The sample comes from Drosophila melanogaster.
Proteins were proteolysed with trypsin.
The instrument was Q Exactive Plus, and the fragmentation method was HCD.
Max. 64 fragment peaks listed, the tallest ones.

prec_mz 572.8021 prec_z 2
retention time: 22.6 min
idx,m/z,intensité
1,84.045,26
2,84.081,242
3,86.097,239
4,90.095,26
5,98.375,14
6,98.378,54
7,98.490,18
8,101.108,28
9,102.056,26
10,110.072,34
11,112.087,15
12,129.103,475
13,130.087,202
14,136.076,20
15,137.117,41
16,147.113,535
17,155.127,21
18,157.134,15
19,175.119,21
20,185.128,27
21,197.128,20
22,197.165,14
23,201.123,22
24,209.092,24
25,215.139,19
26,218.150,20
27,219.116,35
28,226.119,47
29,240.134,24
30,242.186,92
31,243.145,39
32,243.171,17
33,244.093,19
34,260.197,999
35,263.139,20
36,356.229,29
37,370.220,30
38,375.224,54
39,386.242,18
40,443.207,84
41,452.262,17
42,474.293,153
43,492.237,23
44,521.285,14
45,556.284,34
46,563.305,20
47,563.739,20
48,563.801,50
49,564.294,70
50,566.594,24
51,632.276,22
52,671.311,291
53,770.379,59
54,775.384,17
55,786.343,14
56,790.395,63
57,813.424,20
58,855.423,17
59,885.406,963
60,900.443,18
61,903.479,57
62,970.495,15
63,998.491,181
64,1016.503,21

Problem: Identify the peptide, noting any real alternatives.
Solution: VNRGEDVDLK (prob. 0.99)

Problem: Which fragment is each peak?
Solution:
immonium E-H2O	84.045
immonium K-NH3	84.081
immonium L/I	86.097
immonium K	101.108
immonium E	102.056
immonium R-NH3	112.087
y_1-H2O	129.103
y_1-NH3	130.087
y_1	147.113
y_2-H2O	242.186
y_2-NH3	243.171
y_2	260.197
b_3	370.220
y_3	375.224
b_8++	443.207
y_4	474.293
b_5	556.284
p-H2O++	563.801
p-NH3++	564.294
b_6	671.311
b_7	770.379
y_7	775.384
b_8	885.406
a_9	970.495
b_9	998.491

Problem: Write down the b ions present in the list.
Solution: b3, b5, b6, b7, b8 and b9.

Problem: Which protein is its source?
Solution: Rho GTPase-activating protein 68F (RhoGAP68F, Q9VTU3), residues 330 to 339.